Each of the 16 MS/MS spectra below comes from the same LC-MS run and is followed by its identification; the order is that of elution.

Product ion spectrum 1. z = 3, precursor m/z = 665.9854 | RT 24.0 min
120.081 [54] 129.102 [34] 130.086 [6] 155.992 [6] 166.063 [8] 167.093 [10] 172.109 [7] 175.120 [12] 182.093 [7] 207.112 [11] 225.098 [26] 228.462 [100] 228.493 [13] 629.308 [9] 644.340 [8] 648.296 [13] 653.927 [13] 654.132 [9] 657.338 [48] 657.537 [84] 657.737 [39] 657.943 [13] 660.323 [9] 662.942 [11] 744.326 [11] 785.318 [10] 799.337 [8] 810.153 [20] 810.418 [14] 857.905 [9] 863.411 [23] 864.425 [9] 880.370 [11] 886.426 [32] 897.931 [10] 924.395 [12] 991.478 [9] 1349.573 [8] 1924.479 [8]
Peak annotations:
mz,ion
175.120,y1+
863.411,y8+
991.478,y9+
857.905,y15++
886.426,y16++
225.098,b2+
644.340,y6-NH3+
744.326,b7-NH3+
660.323,precursor-NH3+++
Best hit: SHGHREGMLQSDQTGLSR
Match confidence: probable, 90%
Lower-ranked matches: none close
Formula: C79H130N30O29S
Calculated monoisotopic mass: 1994.9341 Da
Precursor error: +0.2 ppm
Bonds covered: 5 of 17
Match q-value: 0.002
Protein match: DNA polymerase theta (POLQ, O75417)
Order not fixed by the main ion series: S1-H2, H4-L9, S11-S17

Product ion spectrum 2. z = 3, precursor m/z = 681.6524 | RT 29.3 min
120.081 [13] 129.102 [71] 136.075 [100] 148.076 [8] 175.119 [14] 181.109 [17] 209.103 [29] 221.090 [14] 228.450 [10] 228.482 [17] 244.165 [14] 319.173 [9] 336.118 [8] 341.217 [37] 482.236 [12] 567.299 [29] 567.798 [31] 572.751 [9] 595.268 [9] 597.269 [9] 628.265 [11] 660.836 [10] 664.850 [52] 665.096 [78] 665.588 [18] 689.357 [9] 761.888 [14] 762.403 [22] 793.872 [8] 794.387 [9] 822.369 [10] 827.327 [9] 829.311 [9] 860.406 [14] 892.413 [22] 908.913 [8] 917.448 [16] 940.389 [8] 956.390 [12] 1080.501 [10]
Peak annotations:
mz,ion
244.165,y2+
341.217,y3+
689.357,y6+
892.413,y15++
628.265,b10++
129.102,y1-H2O+
860.406,y15-CH4SO++
120.081,imm(F)
Best hit: KMPM(+15.99)ENENHQVFSNPPK
Match confidence: probable, 85%
Lower-ranked matches: KM(+15.99)PMENENHQVFSNPPK [unlikely, 5%]
The fragments leave the site open.
Formula: C87H135N25O28S2
Calculated monoisotopic mass: 2041.9350 Da
Precursor error: +0.2 ppm
Bonds covered: 5 of 16
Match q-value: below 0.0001
Protein match: MORC family CW-type zinc finger protein 4 (MORC4, Q8TE76)
Order not fixed by the main ion series: K1-M2, P3-Q10, F12-N14, P16-K17

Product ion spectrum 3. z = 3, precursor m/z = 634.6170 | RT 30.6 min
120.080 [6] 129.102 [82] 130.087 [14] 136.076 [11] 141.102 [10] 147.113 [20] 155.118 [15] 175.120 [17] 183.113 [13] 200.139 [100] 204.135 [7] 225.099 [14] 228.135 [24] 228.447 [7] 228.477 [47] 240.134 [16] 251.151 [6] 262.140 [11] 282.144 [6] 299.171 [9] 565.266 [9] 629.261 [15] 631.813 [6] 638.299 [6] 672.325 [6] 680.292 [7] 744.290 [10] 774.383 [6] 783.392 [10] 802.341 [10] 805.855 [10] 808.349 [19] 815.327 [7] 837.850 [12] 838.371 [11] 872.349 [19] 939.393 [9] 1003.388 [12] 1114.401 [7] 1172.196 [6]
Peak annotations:
mz,ion
147.113,y1+
262.140,y2+
629.261,y5+
744.290,y6+
815.327,y7+
872.349,y8+
1003.388,y9+
802.341,y14++
228.135,b2+
299.171,b3+
129.102,y1-H2O+
130.087,y1-NH3+
565.266,y5-CH4SO+
680.292,y6-CH4SO+
808.349,y8-CH4SO+
939.393,y9-CH4SO+
282.144,b3-NH3+
200.139,a2+
136.076,imm(Y)
Best hit: NLASEKQQMGADGM(+15.99)YDK
Match confidence: confident, 99%
Lower-ranked matches: none close
Formula: C77H124N22O30S2
Calculated monoisotopic mass: 1900.8295 Da
Precursor error: -0.2 ppm
Bonds covered: 9 of 16
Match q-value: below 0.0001
Protein match: Paired box protein Pax-6 (PAX6, P26367)
Order not fixed by the main ion series: N1-L2, S4-Q8, G13-Y15

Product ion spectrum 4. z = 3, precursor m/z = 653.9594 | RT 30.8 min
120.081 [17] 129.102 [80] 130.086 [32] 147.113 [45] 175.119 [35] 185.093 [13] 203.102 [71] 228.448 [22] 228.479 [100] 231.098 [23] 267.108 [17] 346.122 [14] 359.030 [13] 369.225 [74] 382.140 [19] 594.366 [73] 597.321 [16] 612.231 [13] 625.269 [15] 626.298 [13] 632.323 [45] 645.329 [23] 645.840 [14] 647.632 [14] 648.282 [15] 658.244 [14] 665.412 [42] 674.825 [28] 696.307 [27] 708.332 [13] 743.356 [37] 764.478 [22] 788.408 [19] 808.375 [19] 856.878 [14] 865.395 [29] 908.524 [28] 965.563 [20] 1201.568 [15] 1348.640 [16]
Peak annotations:
mz,ion
147.113,y1+
788.408,y7+
1201.568,y10+
1348.640,y11+
674.825,y11++
743.356,y12++
865.395,y14++
231.098,b2+
346.122,b3+
612.231,b5+
129.102,y1-H2O+
130.086,y1-NH3+
856.878,y14-NH3++
203.102,a2+
648.282,precursor-NH3+++
120.081,imm(F)
Best hit: TEDEHFEFHSRPCPTK
Match confidence: probable, 90%
Lower-ranked matches: none close
Formula: C85H122N24O28S
Calculated monoisotopic mass: 1958.8581 Da
Precursor error: -0.9 ppm
Bonds covered: 7 of 15
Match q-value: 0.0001
Protein match: Targeting protein for Xklp2 (TPX2, Q9ULW0)
Order not fixed by the main ion series: T1-E2, E7-H9, S10-T15

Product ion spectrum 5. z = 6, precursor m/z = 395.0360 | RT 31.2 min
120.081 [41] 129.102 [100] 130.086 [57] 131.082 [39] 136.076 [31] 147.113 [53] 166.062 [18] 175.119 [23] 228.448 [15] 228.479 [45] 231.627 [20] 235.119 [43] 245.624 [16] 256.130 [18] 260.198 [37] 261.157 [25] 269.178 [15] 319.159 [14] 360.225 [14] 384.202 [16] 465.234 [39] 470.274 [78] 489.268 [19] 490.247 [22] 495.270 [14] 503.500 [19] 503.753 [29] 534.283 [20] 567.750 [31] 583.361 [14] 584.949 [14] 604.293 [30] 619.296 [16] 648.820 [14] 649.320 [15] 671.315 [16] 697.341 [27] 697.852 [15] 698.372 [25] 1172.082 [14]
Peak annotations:
mz,ion
147.113,y1+
260.198,y2+
534.283,y9++
648.820,y11++
697.341,y12++
465.234,y12+++
129.102,y1-H2O+
130.086,y1-NH3+
256.130,internal PSA
384.202,internal HFV
120.081,imm(F)
649.320,y11++ isotope
Best hit: VPSAPHFVHPNDHANREAELK
Match confidence: probable, 90%
Lower-ranked matches: none close
Formula: C104H157N33O31
Calculated monoisotopic mass: 2364.1723 Da
Precursor error: +0.0 ppm
Bonds covered: 5 of 20
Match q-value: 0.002
Protein match: Guanine nucleotide-binding protein-like 3-like protein (GNL3L, Q9NVN8)
Order not fixed by the main ion series: V1-H9, N11-D12, H13-E19

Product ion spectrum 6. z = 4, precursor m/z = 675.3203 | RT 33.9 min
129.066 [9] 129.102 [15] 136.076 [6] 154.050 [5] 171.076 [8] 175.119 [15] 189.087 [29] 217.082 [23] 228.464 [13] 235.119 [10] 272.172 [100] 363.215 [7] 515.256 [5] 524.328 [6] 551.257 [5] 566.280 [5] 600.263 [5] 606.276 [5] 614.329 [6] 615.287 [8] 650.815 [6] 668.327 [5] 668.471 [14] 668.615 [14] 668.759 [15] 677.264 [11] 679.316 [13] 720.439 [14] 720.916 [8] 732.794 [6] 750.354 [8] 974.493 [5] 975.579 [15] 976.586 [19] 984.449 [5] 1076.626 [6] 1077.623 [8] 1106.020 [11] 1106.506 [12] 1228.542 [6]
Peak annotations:
mz,ion
175.119,y1+
272.172,y2+
515.256,y5+
614.329,y6+
217.082,b2+
600.263,b11++
189.087,a2+
Best hit: SESGTDLREHSPSESEKEVVGADPR
Match confidence: probable, 90%
Lower-ranked matches: none close
Formula: C109H176N34O46
Calculated monoisotopic mass: 2697.2478 Da
Precursor error: +1.6 ppm
Bonds covered: 6 of 24
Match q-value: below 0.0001
Protein match: Transcriptional repressor NF-X1 (NFX1, Q12986)
Order not fixed by the main ion series: S1-E2, S3-S11, P12-V19, G21-D23

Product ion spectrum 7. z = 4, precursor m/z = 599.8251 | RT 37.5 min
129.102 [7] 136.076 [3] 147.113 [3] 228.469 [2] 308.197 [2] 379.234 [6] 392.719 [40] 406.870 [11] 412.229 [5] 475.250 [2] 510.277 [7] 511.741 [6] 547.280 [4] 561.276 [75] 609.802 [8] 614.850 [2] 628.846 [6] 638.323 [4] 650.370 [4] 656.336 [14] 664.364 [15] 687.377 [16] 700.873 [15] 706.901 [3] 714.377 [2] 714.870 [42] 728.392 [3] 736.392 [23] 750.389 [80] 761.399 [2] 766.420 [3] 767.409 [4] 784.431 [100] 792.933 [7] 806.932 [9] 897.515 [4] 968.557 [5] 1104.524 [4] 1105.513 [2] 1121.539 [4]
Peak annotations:
mz,ion
147.113,y1+
687.377,y6+
784.431,y7+
392.719,y7++
897.515,y8+
968.557,y9+
511.741,b9++
1121.539,b10+
561.276,b10++
609.802,b11++
406.870,b11+++
714.870,b13++
750.389,b14++
806.932,b15++
129.102,y1-H2O+
766.420,y7-H2O+
767.409,y7-NH3+
1104.524,b10-NH3+
308.197,internal PPL
379.234,internal PPLA
412.229,internal PSAR
638.323,internal PSARPE
Best hit: GDERRHEAAVPPLAIPSARPEK
Match confidence: probable, 90%
Lower-ranked matches: none close
Formula: C103H170N34O32
Calculated monoisotopic mass: 2395.2720 Da
Precursor error: -0.3 ppm
Bonds covered: 8 of 21
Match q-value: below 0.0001
Protein match: Zinc finger CCCH domain-containing protein 14 (ZC3H14, Q6PJT7)
Order not fixed by the main ion series: G1-A9, P12-L13, S17-E21

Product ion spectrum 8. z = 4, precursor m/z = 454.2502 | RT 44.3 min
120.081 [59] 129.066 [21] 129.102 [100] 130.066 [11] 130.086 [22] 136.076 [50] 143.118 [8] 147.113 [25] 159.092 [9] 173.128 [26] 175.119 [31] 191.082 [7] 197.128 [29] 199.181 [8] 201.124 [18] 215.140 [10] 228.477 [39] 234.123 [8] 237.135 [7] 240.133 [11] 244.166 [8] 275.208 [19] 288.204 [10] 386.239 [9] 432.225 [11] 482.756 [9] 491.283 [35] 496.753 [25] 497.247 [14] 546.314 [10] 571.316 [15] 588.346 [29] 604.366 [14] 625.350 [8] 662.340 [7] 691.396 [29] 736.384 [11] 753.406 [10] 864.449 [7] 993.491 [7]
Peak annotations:
mz,ion
147.113,y1+
275.208,y2+
491.283,y4+
604.366,y5+
691.396,y6+
625.350,b5+
753.406,b6+
129.102,y1-H2O+
130.086,y1-NH3+
386.239,y3-H2O+
736.384,b6-NH3+
432.225,b7-H2O++
993.491,b8-NH3+
496.753,b8-H2O++
497.247,b8-NH3++
120.081,imm(F)
Best hit: QIVHFQQELSLSEKK
Match confidence: confident, 99%
Lower-ranked matches: none close
Formula: C81H132N22O25
Calculated monoisotopic mass: 1812.9734 Da
Precursor error: -0.9 ppm
Bonds covered: 7 of 14
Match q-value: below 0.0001
Protein match: Kinesin-like protein KIF20B (KIF20B, Q96Q89)
Order not fixed by the main ion series: Q1-F5, Q7-L9, S12-E13

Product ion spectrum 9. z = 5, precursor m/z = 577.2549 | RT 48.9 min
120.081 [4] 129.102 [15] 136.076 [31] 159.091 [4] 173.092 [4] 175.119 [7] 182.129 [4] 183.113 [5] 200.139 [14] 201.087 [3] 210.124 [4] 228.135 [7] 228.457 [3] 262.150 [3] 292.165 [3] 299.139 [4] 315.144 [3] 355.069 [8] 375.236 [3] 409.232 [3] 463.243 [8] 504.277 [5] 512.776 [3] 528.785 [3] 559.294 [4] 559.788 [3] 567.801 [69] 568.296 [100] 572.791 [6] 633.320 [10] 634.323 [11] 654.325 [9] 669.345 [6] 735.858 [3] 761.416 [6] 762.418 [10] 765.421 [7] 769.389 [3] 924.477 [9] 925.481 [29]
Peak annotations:
mz,ion
175.119,y1+
409.232,y3+
765.421,y6+
572.791,y10++
654.325,y11++
735.858,y12++
136.076,imm(Y)
Best hit: VCYYYDGDVGNYYYGQGHPMKPHR
Match confidence: probable, 90%
Lower-ranked matches: none close
Formula: C131H176N34O37S2
Calculated monoisotopic mass: 2881.2377 Da
Precursor error: +0.1 ppm
Bonds covered: 6 of 23
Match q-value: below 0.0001
Protein match: Histone deacetylase 1 (HDAC1, Q13547)
Order not fixed by the main ion series: V1-Y12, G15-H18, P19-K21, P22-H23

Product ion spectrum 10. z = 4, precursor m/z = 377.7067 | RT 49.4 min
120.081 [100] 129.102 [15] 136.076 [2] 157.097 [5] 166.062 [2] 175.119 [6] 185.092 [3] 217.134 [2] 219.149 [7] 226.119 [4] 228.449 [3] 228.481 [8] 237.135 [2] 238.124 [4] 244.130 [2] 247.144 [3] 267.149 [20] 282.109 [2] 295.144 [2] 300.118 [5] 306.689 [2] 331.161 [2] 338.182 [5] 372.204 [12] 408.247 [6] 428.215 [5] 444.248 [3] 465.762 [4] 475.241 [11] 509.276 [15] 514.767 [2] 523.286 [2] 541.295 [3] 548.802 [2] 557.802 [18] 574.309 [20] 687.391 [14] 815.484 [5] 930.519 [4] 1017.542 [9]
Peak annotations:
mz,ion
175.119,y1+
338.182,y2+
475.241,y3+
238.124,y3++
574.309,y4+
687.391,y5+
815.484,y6+
408.247,y6++
930.519,y7+
465.762,y7++
1017.542,y8+
509.276,y8++
557.802,y9++
372.204,y9+++
247.144,b2+
548.802,y9-H2O++
219.149,a2+
157.097,internal PS-CO
185.092,internal PS
237.135,internal VH
244.130,internal DK
267.149,internal FF-CO
282.109,internal PSD-H2O
295.144,internal FF
300.118,internal PSD
331.161,internal SDK
428.215,internal PSDK
444.248,internal SDKI
541.295,internal PSDKI
120.081,imm(F)
136.076,imm(Y)
Best hit: VFFPSDKIVHYR
Match confidence: confident, 99%
Lower-ranked matches: none close
Formula: C73H106N18O17
Calculated monoisotopic mass: 1506.7983 Da
Precursor error: -0.4 ppm
Bonds covered: 10 of 11
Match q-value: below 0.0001
Protein match: Transcription elongation factor, mitochondrial (TEFM, Q96QE5)
Order not fixed by the main ion series: V1-F2

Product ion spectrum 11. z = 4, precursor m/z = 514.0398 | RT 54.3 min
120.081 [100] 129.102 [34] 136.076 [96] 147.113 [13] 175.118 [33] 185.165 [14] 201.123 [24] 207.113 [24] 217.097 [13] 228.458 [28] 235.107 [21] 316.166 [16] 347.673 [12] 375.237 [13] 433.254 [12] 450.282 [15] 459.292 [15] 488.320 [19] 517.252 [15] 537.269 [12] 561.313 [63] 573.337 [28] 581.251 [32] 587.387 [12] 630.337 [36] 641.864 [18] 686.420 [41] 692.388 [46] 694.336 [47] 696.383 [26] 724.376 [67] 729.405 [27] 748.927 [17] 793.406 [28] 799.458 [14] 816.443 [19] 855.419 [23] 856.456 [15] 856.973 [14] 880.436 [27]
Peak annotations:
mz,ion
175.118,y1+
641.864,y11++
692.388,y12++
748.927,y13++
799.458,y14++
201.123,a2+
Best hit: LDINTLTGEERVPVVNKR
Match confidence: probable, 90%
Lower-ranked matches: none close
Formula: C88H153N27O29
Calculated monoisotopic mass: 2052.1328 Da
Precursor error: -1.3 ppm
Bonds covered: 5 of 17
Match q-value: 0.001
Protein match: Chromodomain-helicase-DNA-binding protein 7 (CHD7, Q9P2D1)
Order not fixed by the main ion series: L1-N4, G8-K17
Likely interfering peptide: FSVLM(+15.99)QMR [z=2] - b2+ 235.107, y4+ 581.251, y5+ 694.336, y6+ 793.406, y7+ 880.436

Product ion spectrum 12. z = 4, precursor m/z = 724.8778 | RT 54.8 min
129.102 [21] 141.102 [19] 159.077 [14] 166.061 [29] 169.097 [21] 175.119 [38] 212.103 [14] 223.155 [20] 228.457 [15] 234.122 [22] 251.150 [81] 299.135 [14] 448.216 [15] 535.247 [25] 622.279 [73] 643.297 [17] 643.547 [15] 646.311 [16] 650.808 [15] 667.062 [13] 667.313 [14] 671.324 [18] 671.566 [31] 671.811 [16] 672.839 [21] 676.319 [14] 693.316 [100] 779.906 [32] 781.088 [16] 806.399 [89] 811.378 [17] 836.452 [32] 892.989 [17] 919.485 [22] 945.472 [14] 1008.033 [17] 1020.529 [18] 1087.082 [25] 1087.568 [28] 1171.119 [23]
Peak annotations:
mz,ion
175.119,y1+
672.839,y11++
779.906,y13++
836.452,y14++
892.989,y15++
1008.033,y17++
1087.082,y19++
1171.119,y21++
781.088,y21+++
159.077,b2+
212.103,b3-H2O+
299.135,b4-H2O+
Best hit: ASASAPAPASATEILLTPAREEQPPQHR
Match confidence: probable, 90%
Lower-ranked matches: none close
Formula: C124H202N38O42
Calculated monoisotopic mass: 2895.4839 Da
Precursor error: -0.6 ppm
Bonds covered: 9 of 27
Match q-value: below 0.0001
Protein match: Integral membrane protein 2C (ITM2C, Q9NQX7)
Order not fixed by the main ion series: A1-S2, A3-A7, P8-A9, S10-A11, T12-E13, L16-T17, P18-H27
Likely interfering peptide: LHTFESHKDEIFQVHWSPHNETILASSGTDR [z=5] - b2+ 251.150, y4+ 448.216, y5+ 535.247, y6+ 622.279, y7+ 693.316, y8+ 806.399, y9+ 919.485, y10+ 1020.529

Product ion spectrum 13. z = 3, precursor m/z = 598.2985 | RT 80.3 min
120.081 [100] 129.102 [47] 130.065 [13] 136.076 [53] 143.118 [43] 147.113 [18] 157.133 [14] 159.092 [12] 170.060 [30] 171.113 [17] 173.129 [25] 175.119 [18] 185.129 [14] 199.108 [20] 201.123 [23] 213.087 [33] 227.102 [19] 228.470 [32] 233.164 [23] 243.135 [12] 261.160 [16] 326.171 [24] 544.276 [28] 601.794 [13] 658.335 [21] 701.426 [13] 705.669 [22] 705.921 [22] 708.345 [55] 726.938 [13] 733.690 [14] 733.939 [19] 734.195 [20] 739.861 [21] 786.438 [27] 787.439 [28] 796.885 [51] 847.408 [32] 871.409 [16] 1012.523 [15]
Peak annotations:
mz,ion
544.276,y8++
601.794,y9++
658.335,y10++
739.861,y11++
796.885,y12++
847.408,y13++
201.123,b2+
173.129,a2+
136.076,imm(Y)
159.092,imm(W)
Best hit: VTNYLDWIRDNMRP
Match confidence: probable, 90%
Lower-ranked matches: none close
Formula: C79H121N23O23S
Calculated monoisotopic mass: 1791.8726 Da
Precursor error: +0.6 ppm
Bonds covered: 6 of 13
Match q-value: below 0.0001
Protein match: Tissue-type plasminogen activator (PLAT, P00750)
Order not fixed by the main ion series: W7-P14

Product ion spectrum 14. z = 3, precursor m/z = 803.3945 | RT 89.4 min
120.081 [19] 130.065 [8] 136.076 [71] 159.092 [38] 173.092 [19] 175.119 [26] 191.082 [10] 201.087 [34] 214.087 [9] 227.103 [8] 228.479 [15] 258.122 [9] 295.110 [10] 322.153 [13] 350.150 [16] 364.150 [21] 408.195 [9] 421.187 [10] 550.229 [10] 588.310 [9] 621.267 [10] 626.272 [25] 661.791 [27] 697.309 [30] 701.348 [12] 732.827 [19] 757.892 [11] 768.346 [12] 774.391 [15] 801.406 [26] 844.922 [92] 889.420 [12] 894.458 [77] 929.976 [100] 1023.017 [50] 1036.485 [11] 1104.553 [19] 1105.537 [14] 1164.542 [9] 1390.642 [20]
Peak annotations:
mz,ion
175.119,y1+
701.348,y11++
757.892,y12++
801.406,y13++
844.922,y14++
894.458,y15++
929.976,y16++
1023.017,y17++
1104.553,y18++
201.087,b2+
364.150,b3+
550.229,b4+
621.267,b5+
173.092,a2+
258.122,internal WA
322.153,internal YW-CO
350.150,internal YW
421.187,internal YWA
120.081,imm(F)
136.076,imm(Y)
159.092,imm(W)
Best hit: AEYWAVSSLTGENVREFFFR
Match confidence: probable, 90%
Lower-ranked matches: none close
Formula: C112H158N28O32
Calculated monoisotopic mass: 2407.1597 Da
Precursor error: +0.8 ppm
Bonds covered: 9 of 19
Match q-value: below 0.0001
Protein match: Ras-related protein Rab-34 (RAB34, Q9BZG1)
Order not fixed by the main ion series: A1-E2, T10-F19
Likely interfering peptide: FM(+15.99)LVLASNQPEQFDWAINDR [z=3] - b2+ 295.110, b3+ 408.195, y5+ 588.310, y6+ 774.391, y7+ 889.420, y8+ 1036.485, y9+ 1164.542, y11+ 1390.642

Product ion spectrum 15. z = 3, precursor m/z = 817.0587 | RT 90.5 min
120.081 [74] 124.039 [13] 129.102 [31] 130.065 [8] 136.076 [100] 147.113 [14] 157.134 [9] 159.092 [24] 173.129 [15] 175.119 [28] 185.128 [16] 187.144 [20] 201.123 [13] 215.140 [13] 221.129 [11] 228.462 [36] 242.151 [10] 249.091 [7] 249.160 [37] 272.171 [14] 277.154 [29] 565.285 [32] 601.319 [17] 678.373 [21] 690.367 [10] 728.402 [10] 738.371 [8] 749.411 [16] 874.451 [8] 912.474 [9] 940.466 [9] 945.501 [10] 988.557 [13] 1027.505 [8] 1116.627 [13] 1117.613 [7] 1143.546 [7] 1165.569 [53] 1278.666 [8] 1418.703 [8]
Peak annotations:
mz,ion
147.113,y1+
601.319,y5+
738.371,y6+
940.466,y8+
1165.569,y10+
1278.666,y11+
1143.546,y19++
277.154,b2+
129.102,y1-H2O+
130.065,y2-NH3++
249.160,a2+
136.076,imm(Y)
159.092,imm(W)
Best hit: YLLAEYCEWLPQAMHPDIEK
Match confidence: probable, 90%
Lower-ranked matches: none close
Formula: C113H165N25O32S2
Calculated monoisotopic mass: 2448.1494 Da
Precursor error: +2.0 ppm
Bonds covered: 8 of 19
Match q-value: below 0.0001
Protein match: Probable ATP-dependent RNA helicase DHX37 (DHX37, Q8IY37)
Order not fixed by the main ion series: L3-W9, P11-Q12, A13-M14, P16-E19

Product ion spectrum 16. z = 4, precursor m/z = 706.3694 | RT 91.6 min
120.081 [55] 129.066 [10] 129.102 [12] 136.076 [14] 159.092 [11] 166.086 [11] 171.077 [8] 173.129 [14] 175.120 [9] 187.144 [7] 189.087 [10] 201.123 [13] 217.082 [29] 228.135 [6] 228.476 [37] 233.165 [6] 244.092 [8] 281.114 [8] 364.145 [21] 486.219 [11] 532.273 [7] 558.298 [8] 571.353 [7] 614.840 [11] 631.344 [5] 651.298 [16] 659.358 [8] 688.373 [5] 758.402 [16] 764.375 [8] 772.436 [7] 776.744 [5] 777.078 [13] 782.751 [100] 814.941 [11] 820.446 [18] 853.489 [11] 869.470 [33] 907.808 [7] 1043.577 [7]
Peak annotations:
mz,ion
175.120,y1+
558.298,y10++
614.840,y11++
758.402,y13++
814.941,y14++
1043.577,y18++
782.751,y20+++
820.446,y21+++
869.470,y22+++
907.808,y23+++
217.082,b2+
364.145,b3+
189.087,a2+
228.135,internal NL
244.092,internal EN
120.081,imm(F)
136.076,imm(Y)
159.092,imm(W)
Best hit: TDFIPYRDSVLTWLLRENLGGNSR
Match confidence: probable, 90%
Lower-ranked matches: none close
Formula: C126H196N36O38
Calculated monoisotopic mass: 2821.4511 Da
Precursor error: -0.9 ppm
Bonds covered: 10 of 23
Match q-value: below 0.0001
Order not fixed by the main ion series: P5-Y6, R7-V10, T12-W13, L15-S23

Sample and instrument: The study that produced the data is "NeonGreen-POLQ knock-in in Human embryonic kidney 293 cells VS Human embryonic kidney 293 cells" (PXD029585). Material from Homo sapiens was analysed. Proteins were subjected to digestion with trypsin. MS instrument: Orbitrap Exploris 480 | fragmentation: HCD.